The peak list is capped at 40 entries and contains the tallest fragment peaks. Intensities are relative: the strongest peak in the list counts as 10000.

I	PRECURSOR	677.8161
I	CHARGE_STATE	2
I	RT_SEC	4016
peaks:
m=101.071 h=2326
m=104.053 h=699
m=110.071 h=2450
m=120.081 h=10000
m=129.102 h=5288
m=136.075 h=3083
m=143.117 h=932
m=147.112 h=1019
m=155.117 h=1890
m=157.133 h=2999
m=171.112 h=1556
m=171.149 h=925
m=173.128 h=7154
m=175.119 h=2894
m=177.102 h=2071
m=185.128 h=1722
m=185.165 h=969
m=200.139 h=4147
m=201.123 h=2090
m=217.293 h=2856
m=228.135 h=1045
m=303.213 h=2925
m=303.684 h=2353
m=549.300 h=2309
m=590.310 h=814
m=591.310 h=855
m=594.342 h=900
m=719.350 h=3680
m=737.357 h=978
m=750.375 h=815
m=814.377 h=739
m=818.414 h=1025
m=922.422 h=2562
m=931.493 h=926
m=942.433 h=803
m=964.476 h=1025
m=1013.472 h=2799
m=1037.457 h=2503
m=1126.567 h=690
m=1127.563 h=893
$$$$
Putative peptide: LGFDGDNSPFSAK
Match confidence: 99%
Theoretical neutral mass: 1353.6201 Da
Precursor mass error: -1.8 ppm
Cleavages seen: 6 of 12
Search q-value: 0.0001
Source protein: ABC-F family ATP-binding cassette domain-containing protein (IGS65_003650, A0AAX1K5J2)
Location: 53-65
Precursor neutral mass: 1353.618 Da
Stretches of unproven order: L1-G2, G5-D6, N7-S8, P9-A12
Annotation: Imm-F 120.081, y1-18 129.102, a2 143.117, y1 147.112, b2 171.112, y2-18 200.139, y2-17 201.123, y5 549.300, y7 750.375, y9 922.422, y10 1037.457

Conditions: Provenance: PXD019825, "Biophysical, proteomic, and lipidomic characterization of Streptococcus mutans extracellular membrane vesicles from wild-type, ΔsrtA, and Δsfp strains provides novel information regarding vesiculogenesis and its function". Sample species: Streptococcus mutans serotype C. The sample: material: cytoplasmic membrane; medium: Terleckyj defined medium; genotype: wild type. The digesting enzyme was trypsin. Mass spectrometer: Q Exactive HF.